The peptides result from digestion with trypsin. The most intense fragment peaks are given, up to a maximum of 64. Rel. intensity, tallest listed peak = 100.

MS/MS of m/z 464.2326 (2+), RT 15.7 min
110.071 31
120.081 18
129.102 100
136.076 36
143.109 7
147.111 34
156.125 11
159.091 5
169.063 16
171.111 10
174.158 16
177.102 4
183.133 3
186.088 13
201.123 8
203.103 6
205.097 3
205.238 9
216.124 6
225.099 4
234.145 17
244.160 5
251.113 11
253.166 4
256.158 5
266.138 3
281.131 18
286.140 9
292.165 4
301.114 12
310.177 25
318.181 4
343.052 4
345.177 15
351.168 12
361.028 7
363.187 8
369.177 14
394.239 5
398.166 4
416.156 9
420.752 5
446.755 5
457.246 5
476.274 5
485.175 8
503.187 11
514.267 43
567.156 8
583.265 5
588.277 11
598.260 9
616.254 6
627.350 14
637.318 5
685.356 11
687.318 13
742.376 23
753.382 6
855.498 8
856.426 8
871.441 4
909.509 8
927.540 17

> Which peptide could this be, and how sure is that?
ANDIGFYK
Assignment confidence: 0.99

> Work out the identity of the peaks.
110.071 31 ?
120.081 18 imm. F
129.102 100 y_1-H2O
136.076 36 imm. Y
143.109 7 ?
147.111 34 y_1
156.125 11 ?
159.091 5 ?
169.063 16 b_2-NH3
171.111 10 ?
174.158 16 ?
177.102 4 ?
183.133 3 ?
186.088 13 b_2
201.123 8 ?
203.103 6 ?
205.097 3 ?
205.238 9 ?
216.124 6 ?
225.099 4 ?
234.145 17 ?
244.160 5 ?
251.113 11 ?
253.166 4 ?
256.158 5 ?
266.138 3 ?
281.131 18 ?
286.140 9 DIG internal
292.165 4 y_2-H2O
301.114 12 b_3
310.177 25 y_2
318.181 4 IGF internal
343.052 4 ?
345.177 15 ?
351.168 12 ?
361.028 7 ?
363.187 8 ?
369.177 14 ?
394.239 5 ?
398.166 4 ?
416.156 9 ?
420.752 5 ?
446.755 5 ?
457.246 5 y_3
476.274 5 ?
485.175 8 ?
503.187 11 ?
514.267 43 y_4
567.156 8 ?
583.265 5 ?
588.277 11 ?
598.260 9 ?
616.254 6 ?
627.350 14 y_5
637.318 5 ?
685.356 11 ?
687.318 13 ?
742.376 23 y_6
753.382 6 ?
855.498 8 ?
856.426 8 y_7
871.441 4 ?
909.509 8 ?
927.540 17 ?